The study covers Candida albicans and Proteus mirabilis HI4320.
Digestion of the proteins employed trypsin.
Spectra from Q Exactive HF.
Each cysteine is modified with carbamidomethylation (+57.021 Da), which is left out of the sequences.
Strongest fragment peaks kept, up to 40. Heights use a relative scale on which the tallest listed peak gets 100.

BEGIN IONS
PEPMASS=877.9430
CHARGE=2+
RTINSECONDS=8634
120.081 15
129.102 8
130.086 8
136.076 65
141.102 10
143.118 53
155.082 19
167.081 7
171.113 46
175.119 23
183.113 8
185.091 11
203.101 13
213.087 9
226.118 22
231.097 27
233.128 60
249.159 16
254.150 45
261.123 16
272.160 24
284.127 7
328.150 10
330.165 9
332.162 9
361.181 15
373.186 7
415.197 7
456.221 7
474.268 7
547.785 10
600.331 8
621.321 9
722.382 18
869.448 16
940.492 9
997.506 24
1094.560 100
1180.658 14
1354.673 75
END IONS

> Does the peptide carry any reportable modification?
No reportable modification.

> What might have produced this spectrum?
AVTEPYPGAFTFLGER - 99%

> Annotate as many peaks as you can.
120.081  Imm-F
136.076  Imm-Y
143.118  a2
155.082  int(PG)
171.113  b2
175.119  y1
203.101  int(TE-CO)
213.087  int(TE-H2O)
226.118  int(PGA)
231.097  int(TE)
233.128  int(PY-CO)
254.150  b3-H2O
261.123  int(PY)
272.160  b3
328.150  int(TEP)
330.165  int(VTE)
361.181  y3
373.186  int(PGAF)
415.197  int(PYPG)
474.268  y4
547.785  y10^2+
722.382  y6
869.448  y7
940.492  y8
997.506  y9
1094.560  y10
1354.673  y12

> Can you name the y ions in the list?
y1, y3, y4, y6, y7, y8, y9, y10 and y12.

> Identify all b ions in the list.
b2 and b3.

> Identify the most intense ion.
Ion y10 is the peak at m/z 1094.560: the last 10 residues (PGAFTFLGER), charge 1+.

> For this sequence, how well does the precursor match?
The m/z should be 877.9410 in theory, so the error is +2.2 ppm.